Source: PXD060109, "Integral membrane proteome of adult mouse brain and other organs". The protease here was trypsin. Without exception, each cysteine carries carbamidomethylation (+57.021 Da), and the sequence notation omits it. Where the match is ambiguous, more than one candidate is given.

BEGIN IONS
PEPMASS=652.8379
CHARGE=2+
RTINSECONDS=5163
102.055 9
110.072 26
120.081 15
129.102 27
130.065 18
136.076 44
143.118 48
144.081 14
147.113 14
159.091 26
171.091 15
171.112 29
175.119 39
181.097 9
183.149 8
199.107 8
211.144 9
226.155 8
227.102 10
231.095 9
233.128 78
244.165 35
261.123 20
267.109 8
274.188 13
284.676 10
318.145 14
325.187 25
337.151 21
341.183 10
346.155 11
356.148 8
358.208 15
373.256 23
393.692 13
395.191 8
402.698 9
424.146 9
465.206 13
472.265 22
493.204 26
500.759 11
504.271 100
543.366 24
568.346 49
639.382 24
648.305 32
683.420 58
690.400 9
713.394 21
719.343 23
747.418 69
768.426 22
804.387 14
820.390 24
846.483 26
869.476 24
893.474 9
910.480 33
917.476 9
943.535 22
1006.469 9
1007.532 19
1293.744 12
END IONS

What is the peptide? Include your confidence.
[-17.0265]-QSVPYGM[+15.9949]AVVVR
Estimated probability: 99%

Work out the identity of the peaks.
m/z 136.076: imm Y
m/z 175.119: y1
m/z 274.188: y2
m/z 318.145: internal PYG
m/z 373.256: y3
m/z 395.191: b4
m/z 504.271: y9++
m/z 543.366: y5
m/z 683.420: y7-CH4SO
m/z 690.400: y6
m/z 747.418: y7
m/z 846.483: y8-CH4SO
m/z 910.480: y8
m/z 943.535: y9-CH4SO
m/z 1007.532: y9
Probably co-isolated: VAPEEHPTLLTEAPLNPK, charge 3, m/z 652.69; its peaks: y1 147.113, b2 171.112, y2 244.165, y3 358.208, y5 568.346, y6 639.382, y7 768.426, y8 869.476, y12 1293.744